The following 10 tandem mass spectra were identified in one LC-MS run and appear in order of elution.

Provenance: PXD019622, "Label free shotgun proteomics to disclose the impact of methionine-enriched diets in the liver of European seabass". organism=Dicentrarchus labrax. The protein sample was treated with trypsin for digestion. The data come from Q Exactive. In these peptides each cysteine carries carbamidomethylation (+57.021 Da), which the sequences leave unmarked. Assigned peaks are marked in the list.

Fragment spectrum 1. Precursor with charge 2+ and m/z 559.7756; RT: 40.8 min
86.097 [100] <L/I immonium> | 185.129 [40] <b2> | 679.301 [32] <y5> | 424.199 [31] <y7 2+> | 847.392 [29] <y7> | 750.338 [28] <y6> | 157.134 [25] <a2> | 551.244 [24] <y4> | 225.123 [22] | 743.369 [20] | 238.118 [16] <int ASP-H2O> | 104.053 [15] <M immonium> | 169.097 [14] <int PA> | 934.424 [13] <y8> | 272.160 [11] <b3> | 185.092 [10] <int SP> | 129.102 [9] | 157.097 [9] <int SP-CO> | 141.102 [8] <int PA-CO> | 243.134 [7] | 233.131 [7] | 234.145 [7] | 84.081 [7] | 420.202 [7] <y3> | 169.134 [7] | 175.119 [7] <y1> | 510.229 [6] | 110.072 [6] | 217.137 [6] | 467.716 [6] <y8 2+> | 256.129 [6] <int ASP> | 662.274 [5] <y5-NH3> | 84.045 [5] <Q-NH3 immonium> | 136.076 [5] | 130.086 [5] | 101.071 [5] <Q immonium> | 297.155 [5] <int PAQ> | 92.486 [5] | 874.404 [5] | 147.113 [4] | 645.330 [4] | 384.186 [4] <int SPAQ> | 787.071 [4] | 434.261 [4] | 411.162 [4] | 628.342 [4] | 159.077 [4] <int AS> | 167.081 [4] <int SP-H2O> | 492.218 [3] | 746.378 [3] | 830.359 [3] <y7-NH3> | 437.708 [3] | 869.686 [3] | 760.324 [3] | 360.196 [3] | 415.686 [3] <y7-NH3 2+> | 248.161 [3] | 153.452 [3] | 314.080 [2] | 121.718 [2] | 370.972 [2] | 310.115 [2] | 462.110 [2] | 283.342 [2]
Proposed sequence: LASPAQMNMR, probability 99%

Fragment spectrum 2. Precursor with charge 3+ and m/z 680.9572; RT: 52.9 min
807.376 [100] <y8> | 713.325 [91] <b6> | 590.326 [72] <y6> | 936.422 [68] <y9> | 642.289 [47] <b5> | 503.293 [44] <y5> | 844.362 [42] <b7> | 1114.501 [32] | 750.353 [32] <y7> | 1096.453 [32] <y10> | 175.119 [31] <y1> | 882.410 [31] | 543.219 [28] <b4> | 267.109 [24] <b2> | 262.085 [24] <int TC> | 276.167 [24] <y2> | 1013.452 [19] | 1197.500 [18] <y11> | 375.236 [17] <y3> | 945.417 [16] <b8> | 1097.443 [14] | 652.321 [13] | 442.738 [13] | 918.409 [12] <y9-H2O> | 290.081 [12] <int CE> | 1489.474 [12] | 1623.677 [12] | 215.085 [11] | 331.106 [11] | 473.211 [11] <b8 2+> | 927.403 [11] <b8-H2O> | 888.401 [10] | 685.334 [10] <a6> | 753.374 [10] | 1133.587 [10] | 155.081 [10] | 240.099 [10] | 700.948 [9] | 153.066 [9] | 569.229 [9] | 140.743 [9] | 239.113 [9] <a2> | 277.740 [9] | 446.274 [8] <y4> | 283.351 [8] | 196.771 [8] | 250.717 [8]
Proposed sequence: HEFEVAMTCEGCSGAVTR, probability 99%

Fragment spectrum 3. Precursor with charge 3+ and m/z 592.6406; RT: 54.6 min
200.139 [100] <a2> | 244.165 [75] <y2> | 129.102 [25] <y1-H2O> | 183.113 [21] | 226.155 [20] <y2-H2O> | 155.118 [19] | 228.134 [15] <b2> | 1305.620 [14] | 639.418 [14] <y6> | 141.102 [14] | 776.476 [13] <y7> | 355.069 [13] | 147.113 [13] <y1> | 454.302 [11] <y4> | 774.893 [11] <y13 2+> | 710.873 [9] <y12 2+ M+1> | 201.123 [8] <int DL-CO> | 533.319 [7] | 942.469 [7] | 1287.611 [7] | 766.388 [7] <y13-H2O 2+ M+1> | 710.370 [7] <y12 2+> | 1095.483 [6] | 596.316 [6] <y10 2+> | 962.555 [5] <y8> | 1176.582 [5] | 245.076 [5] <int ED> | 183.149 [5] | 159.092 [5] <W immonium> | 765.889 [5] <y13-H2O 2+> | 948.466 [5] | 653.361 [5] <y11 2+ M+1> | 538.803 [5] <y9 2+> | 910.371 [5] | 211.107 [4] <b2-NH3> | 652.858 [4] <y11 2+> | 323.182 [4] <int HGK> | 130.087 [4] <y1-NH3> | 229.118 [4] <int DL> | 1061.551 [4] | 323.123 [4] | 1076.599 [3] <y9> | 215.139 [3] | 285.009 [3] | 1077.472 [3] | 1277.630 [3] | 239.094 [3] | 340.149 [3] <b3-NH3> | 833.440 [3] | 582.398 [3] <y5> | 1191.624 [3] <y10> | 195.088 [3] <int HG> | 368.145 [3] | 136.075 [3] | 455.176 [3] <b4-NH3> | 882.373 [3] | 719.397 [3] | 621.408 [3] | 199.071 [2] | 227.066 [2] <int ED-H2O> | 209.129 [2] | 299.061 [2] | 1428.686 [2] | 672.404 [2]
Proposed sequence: NIEDLDNWHGKPIPK, probability 99%

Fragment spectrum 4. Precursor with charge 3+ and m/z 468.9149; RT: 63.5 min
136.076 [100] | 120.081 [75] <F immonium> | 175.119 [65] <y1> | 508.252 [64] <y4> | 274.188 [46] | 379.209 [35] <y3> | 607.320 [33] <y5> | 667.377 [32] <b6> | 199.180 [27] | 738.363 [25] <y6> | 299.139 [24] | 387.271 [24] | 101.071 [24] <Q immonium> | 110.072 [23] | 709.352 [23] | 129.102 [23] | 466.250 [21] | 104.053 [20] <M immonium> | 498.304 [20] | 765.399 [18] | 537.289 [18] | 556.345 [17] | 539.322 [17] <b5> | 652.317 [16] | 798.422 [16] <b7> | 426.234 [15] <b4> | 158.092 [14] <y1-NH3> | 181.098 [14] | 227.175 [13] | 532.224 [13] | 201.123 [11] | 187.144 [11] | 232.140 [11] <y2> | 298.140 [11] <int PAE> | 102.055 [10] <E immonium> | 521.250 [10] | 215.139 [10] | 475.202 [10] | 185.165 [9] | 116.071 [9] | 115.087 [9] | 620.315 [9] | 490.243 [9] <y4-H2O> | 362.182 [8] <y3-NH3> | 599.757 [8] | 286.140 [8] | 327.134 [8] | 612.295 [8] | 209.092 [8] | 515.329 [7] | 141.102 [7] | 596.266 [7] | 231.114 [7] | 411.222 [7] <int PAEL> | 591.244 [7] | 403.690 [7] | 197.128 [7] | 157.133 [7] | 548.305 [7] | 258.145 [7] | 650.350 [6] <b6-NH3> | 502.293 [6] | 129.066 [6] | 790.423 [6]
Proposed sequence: KPAELQMVEFGR, probability 99%

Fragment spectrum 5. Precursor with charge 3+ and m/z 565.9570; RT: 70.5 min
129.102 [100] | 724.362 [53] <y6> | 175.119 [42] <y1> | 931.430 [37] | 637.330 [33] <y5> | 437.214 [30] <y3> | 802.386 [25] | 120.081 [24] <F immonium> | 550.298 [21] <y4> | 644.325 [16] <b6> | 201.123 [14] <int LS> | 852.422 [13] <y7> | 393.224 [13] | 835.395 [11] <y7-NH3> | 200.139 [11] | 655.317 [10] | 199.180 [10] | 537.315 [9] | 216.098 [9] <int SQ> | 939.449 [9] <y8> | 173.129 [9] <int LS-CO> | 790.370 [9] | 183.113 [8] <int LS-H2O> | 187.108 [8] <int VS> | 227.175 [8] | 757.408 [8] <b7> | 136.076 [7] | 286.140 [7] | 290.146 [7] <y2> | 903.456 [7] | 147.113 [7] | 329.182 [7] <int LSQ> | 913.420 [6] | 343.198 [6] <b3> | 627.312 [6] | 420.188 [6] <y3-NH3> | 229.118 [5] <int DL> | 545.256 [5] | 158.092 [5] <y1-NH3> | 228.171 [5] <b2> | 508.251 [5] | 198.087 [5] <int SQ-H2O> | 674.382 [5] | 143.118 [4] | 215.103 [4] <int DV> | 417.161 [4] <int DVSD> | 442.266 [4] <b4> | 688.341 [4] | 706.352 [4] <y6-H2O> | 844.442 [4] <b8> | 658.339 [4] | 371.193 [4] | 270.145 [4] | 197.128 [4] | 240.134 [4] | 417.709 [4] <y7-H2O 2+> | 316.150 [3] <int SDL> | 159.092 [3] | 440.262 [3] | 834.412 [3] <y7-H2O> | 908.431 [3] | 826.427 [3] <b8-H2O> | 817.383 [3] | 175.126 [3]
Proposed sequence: VKDVSDLSQSSLFDR, probability 98%

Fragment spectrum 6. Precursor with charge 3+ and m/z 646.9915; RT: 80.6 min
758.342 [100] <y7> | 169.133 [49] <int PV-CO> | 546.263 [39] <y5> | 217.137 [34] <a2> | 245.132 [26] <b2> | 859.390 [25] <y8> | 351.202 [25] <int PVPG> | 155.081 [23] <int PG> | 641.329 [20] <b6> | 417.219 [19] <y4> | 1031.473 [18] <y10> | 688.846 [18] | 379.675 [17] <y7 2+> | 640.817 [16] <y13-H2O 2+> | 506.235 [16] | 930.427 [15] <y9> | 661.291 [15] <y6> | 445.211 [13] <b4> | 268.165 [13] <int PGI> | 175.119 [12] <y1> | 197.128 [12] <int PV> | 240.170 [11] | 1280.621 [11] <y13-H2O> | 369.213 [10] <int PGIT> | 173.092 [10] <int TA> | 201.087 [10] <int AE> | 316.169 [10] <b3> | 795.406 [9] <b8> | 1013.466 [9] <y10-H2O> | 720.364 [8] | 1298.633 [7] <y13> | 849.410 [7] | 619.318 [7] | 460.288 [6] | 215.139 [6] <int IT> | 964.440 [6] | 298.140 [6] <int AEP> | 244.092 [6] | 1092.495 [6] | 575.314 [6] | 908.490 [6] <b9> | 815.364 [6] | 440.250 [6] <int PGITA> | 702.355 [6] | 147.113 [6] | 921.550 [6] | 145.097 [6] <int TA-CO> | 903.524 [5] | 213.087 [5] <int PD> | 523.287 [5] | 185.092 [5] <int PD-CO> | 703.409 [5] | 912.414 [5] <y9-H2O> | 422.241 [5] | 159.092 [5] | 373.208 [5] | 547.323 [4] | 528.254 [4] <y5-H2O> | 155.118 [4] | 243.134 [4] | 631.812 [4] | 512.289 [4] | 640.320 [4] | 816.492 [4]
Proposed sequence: LMAEPVPGITATPDEGNAR, probability 99%

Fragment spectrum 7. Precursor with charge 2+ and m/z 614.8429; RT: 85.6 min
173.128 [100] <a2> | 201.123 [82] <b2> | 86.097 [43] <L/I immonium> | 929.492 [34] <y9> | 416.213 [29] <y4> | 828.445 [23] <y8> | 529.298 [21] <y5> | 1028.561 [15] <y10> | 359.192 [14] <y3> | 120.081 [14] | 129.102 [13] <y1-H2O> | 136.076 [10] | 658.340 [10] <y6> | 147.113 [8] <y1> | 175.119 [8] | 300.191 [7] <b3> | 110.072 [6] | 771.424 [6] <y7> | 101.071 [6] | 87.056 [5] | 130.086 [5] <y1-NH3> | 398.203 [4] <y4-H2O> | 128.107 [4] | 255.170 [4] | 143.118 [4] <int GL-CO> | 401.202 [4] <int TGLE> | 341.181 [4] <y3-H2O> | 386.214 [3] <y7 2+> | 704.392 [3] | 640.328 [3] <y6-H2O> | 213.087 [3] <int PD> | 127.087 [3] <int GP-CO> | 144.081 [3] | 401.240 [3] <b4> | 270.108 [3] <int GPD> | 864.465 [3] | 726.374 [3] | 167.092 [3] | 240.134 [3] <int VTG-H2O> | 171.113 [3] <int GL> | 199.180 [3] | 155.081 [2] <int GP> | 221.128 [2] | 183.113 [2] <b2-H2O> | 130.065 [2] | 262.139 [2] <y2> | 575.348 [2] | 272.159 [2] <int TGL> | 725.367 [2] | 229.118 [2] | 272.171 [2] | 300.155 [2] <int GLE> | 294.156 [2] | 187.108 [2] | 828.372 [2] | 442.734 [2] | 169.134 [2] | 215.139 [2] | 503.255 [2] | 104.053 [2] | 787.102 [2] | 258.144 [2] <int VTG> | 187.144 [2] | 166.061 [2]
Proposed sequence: SLVTGLEIGPDK, probability 99%

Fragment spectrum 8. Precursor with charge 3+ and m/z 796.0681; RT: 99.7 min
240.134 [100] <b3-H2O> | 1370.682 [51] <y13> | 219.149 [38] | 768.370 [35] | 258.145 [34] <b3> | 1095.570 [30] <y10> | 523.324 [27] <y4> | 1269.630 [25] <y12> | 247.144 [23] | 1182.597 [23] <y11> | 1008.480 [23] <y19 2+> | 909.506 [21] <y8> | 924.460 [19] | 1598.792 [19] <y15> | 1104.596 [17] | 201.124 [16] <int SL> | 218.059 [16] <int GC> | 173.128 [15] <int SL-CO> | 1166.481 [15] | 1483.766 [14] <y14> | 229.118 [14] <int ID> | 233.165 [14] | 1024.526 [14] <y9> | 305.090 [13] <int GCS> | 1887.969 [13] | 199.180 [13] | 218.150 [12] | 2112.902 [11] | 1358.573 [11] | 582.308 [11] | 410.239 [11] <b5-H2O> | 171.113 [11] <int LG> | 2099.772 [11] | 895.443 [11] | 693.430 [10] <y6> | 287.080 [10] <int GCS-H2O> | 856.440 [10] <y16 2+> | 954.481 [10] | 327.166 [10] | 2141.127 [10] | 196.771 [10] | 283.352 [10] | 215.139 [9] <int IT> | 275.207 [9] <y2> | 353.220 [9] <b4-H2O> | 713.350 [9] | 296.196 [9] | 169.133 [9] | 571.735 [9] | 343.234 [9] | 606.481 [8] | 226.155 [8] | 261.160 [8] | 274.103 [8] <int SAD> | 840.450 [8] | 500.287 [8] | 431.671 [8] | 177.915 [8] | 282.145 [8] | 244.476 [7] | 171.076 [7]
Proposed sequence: GSLLGCSIDITSSADSEAVTFKK, probability 99%

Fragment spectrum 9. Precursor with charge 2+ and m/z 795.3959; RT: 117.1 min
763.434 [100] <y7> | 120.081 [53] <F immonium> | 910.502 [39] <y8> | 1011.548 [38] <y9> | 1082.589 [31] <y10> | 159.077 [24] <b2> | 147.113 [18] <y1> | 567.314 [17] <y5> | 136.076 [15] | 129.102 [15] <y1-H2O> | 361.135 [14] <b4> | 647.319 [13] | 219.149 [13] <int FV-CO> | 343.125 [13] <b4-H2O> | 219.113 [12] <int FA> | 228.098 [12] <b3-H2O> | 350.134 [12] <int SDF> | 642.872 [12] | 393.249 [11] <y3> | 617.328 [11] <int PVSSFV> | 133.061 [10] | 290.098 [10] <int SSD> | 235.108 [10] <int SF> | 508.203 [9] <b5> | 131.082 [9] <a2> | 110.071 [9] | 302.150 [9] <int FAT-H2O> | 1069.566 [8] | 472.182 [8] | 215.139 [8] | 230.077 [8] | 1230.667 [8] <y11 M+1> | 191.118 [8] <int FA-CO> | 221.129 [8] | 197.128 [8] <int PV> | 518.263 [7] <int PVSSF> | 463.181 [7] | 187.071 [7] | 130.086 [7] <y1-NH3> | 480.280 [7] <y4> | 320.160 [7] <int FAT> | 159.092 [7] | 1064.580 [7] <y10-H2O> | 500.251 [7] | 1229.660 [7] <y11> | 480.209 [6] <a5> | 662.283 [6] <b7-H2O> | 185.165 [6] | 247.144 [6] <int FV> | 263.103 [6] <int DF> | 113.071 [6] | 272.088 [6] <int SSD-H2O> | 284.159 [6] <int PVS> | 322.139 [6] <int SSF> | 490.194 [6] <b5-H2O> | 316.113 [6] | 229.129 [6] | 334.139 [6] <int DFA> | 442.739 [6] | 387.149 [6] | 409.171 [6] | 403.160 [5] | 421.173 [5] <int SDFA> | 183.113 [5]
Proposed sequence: ASSDFATFPVSSFVK, probability 99%

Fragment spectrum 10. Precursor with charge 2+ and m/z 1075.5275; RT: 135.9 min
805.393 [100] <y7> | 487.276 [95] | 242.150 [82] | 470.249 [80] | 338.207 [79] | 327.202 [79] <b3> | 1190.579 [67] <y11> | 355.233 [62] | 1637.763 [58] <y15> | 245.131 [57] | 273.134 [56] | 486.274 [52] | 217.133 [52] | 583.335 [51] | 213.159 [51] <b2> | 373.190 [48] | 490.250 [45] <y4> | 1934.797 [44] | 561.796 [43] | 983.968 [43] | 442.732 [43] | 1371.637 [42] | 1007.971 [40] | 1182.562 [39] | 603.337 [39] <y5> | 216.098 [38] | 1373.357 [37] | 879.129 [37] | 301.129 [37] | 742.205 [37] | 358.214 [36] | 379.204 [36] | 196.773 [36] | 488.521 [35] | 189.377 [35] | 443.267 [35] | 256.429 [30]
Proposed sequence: LVNWSCSLNSAISDIEVDK, probability 90%